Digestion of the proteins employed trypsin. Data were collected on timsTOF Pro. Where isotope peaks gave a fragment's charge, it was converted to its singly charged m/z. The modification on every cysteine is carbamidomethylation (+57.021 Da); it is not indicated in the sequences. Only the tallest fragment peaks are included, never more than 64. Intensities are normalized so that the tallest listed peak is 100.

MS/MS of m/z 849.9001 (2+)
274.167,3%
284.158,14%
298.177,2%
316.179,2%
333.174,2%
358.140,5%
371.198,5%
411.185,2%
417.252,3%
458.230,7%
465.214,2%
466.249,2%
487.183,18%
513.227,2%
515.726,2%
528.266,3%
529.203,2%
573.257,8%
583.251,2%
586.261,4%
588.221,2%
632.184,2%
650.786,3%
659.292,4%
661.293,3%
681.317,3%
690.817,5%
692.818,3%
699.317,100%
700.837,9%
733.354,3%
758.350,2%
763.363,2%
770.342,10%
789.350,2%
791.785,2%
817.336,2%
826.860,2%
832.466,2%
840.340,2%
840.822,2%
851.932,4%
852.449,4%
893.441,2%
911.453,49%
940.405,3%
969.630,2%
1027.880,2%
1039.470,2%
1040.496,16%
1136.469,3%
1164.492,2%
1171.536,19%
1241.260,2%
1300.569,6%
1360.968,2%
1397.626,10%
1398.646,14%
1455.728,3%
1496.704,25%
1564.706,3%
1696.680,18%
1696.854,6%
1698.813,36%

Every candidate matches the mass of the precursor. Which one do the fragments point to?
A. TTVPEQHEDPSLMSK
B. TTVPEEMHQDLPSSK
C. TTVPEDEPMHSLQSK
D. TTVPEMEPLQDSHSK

Pick D, TTVPEMEPLQDSHSK. Matching b and y ions: 7 for A, 8 for B, 7 for C and 12 for D.

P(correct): 0.99
Peaks accounted for: 284.16 = b3-H2O | 358.14 = internal PEM | 371.20 = y3 | 458.23 = y4 | 487.18 = internal PEME | 528.27 = b5 | 573.26 = y5 | 586.26 = y10^2 | 650.79 = y11^2 | 659.29 = b6 | 690.82 = y12-NH3^2 | 699.32 = y12^2 | 770.34 = b7-H2O | 893.44 = y8-H2O | 911.45 = y8 | 1040.50 = y9 | 1171.54 = y10 | 1300.57 = y11 | 1397.63 = y12 | 1496.70 = y13